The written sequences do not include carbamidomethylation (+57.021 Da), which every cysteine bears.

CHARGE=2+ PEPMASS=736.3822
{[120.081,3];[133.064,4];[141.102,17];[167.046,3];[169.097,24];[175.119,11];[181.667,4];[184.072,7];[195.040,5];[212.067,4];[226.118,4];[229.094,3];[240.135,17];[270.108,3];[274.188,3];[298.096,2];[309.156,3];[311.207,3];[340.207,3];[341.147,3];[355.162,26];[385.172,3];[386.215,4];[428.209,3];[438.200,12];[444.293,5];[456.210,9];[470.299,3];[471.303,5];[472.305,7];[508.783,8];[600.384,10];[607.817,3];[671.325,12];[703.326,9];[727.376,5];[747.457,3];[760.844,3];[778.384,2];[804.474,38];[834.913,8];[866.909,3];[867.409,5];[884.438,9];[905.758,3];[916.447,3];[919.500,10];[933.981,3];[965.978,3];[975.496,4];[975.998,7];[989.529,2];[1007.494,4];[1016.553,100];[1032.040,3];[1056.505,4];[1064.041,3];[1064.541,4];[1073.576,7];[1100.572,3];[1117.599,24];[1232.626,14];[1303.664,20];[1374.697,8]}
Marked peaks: y1 +R 175.119 | y2 +V 274.188 | y4 +AV 444.293 | y6 +GV 600.384 | y7 +F 747.457 | y8 +G 804.474 | y9 +D 919.500 | y10 +P 1016.553 | y10²⁺ 508.783 | y11 +T 1117.599 | y12 +D 1232.626 | y13 +A 1303.664 | y14 +A 1374.697 | b2 +PA 169.097 | b3 +A 240.135 | b4 +D 355.162 | b5 +T 456.210 | y11-NH3 1100.572 | y12-H2O²⁺ 607.817 | b5-H2O 438.200 | a2 141.102 | parent-H2O²⁺ 727.376 | internal PDG 270.108 | internal ADTP 385.172 | imm(F) 120.081
Rank 1: PAADTPDGFGVAVVR
Confidence: 0.99
Close rivals: none found
Formula: C65H102N18O21; Mass error: +2.1 ppm; Matched intensity: 69%; Cleavages seen: 12 of 14

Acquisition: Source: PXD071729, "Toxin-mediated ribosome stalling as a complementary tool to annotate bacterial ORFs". Derived from Mycobacterium tuberculosis H37Rv. Digestion was done with trypsin. MS/MS acquired on Orbitrap Eclipse.